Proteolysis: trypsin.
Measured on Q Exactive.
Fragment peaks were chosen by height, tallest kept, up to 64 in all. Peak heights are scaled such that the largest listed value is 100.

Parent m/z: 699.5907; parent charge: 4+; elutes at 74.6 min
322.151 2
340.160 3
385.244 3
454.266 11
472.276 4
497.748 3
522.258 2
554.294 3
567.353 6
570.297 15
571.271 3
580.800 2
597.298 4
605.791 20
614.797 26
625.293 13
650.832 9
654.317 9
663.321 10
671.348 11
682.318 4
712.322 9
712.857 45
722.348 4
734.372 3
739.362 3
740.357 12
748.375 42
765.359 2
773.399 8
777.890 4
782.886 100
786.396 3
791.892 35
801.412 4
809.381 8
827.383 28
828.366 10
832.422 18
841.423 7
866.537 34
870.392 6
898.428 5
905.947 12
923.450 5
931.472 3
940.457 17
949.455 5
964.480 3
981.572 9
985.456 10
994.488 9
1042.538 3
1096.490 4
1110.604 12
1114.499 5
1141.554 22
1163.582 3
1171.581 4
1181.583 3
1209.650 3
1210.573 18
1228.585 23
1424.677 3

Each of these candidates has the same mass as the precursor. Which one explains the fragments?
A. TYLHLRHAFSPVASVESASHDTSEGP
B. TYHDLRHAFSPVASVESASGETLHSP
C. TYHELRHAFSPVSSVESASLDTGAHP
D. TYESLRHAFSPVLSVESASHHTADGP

It's B: TYHDLRHAFSPVASVESASGETLHSP.

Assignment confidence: confident, 99%
Assignments:
ion	m/z
y3-H2O	322.151
y3	340.160
PVASV internal	454.266
b8++	497.748
y5	554.294
b10-H2O++	605.791
b10++	614.797
b11-H2O++	654.317
b11++	663.321
b12++	712.857
y7-H2O	722.348
b13-H2O++	739.362
y7	740.357
b13++	748.375
b14-H2O++	782.886
b6	786.396
b14++	791.892
y8-H2O	809.381
y8	827.383
b15-H2O++	832.422
b15++	841.423
y9	898.428
b16++	905.947
b7	923.450
b17-H2O++	940.457
b17++	949.455
y10	985.456
b8	994.488
y11-H2O	1096.490
y11	1114.499
b9	1141.554
b10-H2O	1210.573
b10	1228.585